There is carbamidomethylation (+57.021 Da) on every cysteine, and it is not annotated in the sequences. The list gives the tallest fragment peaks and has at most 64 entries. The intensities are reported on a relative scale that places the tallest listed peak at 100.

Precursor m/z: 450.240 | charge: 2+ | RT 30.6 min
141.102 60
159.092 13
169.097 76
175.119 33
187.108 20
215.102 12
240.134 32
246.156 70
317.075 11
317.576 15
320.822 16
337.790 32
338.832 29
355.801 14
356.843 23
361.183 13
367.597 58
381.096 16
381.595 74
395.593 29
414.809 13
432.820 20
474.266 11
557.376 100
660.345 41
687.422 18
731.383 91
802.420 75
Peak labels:
175.119  y1
246.156  y2
361.183  y3
474.266  y4
660.345  y5
731.383  y6
802.420  y7
169.097  b2
240.134  b3
141.102  a2
159.092  imm(W)
ID: PAAWLDAR
Chance of being right: 0.99
Mods: none
Calculated mass: 898.4661 Da
Bond coverage: 7 of 7
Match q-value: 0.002
Specificity: one end was not made by the enzyme
Stretches of unproven order: none

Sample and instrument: Conditions of this sample: material: biological traces on historical clothing; extract: SDS-PAGE single band, trypsin digest. Protein cleavage by trypsin. Acquisition instrument: Orbitrap Astral.